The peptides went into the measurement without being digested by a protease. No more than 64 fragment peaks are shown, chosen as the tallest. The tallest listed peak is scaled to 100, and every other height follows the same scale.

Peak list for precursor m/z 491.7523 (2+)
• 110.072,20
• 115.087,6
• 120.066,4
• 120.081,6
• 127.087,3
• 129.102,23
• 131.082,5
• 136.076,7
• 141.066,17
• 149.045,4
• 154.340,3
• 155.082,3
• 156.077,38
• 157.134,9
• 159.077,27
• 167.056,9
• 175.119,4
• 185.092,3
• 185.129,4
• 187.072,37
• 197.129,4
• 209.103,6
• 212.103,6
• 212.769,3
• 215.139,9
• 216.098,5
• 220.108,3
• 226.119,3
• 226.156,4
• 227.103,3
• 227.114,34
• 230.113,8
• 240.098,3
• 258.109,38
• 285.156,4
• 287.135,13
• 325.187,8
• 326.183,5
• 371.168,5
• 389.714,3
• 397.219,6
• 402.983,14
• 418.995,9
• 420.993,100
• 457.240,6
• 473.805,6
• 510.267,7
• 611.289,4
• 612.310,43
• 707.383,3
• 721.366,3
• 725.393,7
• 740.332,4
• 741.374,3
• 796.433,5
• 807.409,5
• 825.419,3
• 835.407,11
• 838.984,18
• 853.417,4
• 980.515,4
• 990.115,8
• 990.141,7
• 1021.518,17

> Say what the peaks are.
mz,ion
156.077,y1 +H
227.114,y2 +A
326.183,y3 +V
397.219,y4 +A
612.310,y6 +TN
725.393,y7 +L
796.433,y8 +A
187.072,b2 +AD
258.109,b3 +A
209.103,y2-H2O
707.383,y7-H2O
389.714,y8-H2O(2+)
240.098,b3-H2O
159.077,a2
230.113,a3
285.156,int. NAV
287.135,int. TNA
110.072,imm. H

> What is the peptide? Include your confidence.
ADALTNAVAH
Posterior probability: 99%

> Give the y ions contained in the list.
y1, y2, y3, y4, y6, y7 and y8.

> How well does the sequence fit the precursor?
Theoretical m/z = 491.7513, thus error = +2.1 ppm.

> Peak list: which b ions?
b2 and b3.

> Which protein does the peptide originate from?
Hemoglobin subunit alpha (HBA1, P69905), residues 64 to 73.